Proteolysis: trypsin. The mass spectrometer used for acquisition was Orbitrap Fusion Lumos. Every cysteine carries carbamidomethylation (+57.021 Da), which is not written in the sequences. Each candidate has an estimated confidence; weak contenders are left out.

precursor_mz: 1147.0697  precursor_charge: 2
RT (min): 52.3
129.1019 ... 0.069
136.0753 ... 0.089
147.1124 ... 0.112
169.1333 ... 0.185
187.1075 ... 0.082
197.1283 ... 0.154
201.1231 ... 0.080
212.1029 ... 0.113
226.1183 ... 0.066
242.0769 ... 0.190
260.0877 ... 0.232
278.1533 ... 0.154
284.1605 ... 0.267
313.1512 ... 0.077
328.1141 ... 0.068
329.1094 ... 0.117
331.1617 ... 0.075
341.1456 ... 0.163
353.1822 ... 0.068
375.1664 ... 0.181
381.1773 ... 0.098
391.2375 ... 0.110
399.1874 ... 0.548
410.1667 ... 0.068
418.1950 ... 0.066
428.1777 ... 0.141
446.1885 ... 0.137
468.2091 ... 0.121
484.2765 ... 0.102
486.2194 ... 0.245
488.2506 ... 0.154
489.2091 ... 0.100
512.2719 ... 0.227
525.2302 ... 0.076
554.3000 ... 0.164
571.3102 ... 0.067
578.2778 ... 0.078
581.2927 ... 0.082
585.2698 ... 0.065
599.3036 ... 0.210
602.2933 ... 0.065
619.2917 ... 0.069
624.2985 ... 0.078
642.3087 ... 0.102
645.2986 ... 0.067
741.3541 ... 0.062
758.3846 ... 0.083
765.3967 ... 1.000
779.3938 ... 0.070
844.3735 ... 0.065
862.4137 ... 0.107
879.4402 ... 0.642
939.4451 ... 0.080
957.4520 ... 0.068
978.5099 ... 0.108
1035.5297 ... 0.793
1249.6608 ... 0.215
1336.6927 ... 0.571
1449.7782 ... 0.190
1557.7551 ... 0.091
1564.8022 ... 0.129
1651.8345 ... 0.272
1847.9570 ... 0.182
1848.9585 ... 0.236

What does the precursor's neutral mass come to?
The m/z less the proton mass (1.00728), all multiplied by 2, is 2292.125 Da.

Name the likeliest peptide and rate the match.
DGSVSPVSDISTLGVNPNYLMK - 99%

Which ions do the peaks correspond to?
y1-H2O at 129.1019 | imm Y at 136.0753 | y1 at 147.1124 | PV-CO internal at 169.1333 | SV internal at 187.1075 | PV internal at 197.1283 | IS internal at 201.1231 | NP internal at 212.1029 | b3-H2O at 242.0769 | b3 at 260.0877 | y2 at 278.1533 | VSP internal at 284.1605 | GSVS internal at 331.1617 | b4-H2O at 341.1456 | PNY internal at 375.1664 | y3 at 391.2375 | PVSD internal at 399.1874 | a5 at 418.1950 | b5-H2O at 428.1777 | b5 at 446.1885 | PNYL internal at 488.2506 | NPNY internal at 489.2091 | PVSDI internal at 512.2719 | b6-H2O at 525.2302 | y4 at 554.3000 | PVSDIS internal at 599.3036 | PNYLM internal at 619.2917 | b7-H2O at 624.2985 | b7 at 642.3087 | y6 at 765.3967 | b9 at 844.3735 | y7-NH3 at 862.4137 | y7 at 879.4402 | b10-H2O at 939.4451 | b10 at 957.4520 | y8 at 978.5099 | y9 at 1035.5297 | y11 at 1249.6608 | y12 at 1336.6927 | y13 at 1449.7782 | y14 at 1564.8022 | y15 at 1651.8345 | y17 at 1847.9570 | y17 isotope at 1848.9585